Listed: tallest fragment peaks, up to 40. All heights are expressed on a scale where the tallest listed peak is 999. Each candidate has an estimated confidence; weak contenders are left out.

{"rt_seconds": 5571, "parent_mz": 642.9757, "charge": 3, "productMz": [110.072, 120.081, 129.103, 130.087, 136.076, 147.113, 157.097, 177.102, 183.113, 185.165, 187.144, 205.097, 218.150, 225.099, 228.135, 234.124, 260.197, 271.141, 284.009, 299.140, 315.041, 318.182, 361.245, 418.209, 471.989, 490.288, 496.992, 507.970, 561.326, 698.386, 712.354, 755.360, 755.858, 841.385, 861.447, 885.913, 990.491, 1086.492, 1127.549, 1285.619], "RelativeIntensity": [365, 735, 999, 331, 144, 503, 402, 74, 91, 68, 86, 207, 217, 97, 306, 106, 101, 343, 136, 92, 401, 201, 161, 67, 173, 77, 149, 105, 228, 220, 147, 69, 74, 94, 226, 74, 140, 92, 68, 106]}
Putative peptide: [+43.0058]-LNFSHGTHEYHAETIK
How sure: 0.99
Modified residues: carbamylation on the N-terminus
Precursor mass error: +1.7 ppm
Explained intensity: 67%
Backbone bonds with an ion: 13 of 15
Source protein: Pyruvate kinase PKM (PKM, P14618)
Measured neutral mass: 1925.905 Da
Order taken from the database: S4-H5, G6-T7
Matched peaks: [(110.072, "imm(H)"), (120.081, "imm(F)"), (129.103, "a1"), (130.087, "y1-NH3"), (136.076, "imm(Y)"), (147.113, "y1"), (157.097, "b1"), (225.099, "internal-SH"), (260.197, "y2"), (271.141, "b2"), (361.245, "y3"), (418.209, "b3"), (490.288, "y4"), (561.326, "y5"), (698.386, "y6"), (755.360, "y13^2"), (755.858, "y13^2 13C"), (861.447, "y7"), (885.913, "y15^2"), (990.491, "y8"), (1127.549, "y9"), (1285.619, "y11")]

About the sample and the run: Sample: Homo sapiens. Proteins were subjected to digestion with trypsin. MS2 fragmentation method: HCD.